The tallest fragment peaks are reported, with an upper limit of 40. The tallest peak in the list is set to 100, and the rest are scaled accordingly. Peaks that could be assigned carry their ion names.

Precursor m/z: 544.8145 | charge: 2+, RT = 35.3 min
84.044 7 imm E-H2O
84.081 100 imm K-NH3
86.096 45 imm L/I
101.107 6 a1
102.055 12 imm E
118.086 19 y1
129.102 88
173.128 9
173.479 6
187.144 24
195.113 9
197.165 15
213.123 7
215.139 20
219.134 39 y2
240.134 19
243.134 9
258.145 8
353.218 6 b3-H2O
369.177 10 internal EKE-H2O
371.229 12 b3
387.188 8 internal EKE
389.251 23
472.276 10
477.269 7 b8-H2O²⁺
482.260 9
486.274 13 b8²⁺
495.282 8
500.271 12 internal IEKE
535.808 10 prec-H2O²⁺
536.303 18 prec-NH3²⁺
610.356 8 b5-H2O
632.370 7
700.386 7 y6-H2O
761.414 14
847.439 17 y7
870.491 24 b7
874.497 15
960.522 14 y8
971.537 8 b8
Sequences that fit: {"KIEKELETV": 0.98}
Precursor mass error: +1.8 ppm
Intensity explained: 57%
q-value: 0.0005
Observed mass: 1087.614 Da

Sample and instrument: Taxon: Homo sapiens. Sample conditions: run type: fraction series; strain: SK-N-MC expressing HLA-A*02:01; material: cells; health: Ewing sarcoma; treatment: interferon gamma; dose: 100 IU/mL; time: 24 h; extract: HLA class I peptides (bb7.2 immunoprecipitation); fraction: 4. The workflow contained no protease digestion step. Tandem mass spectra were obtained on Orbitrap Fusion by means of HCD fragmentation.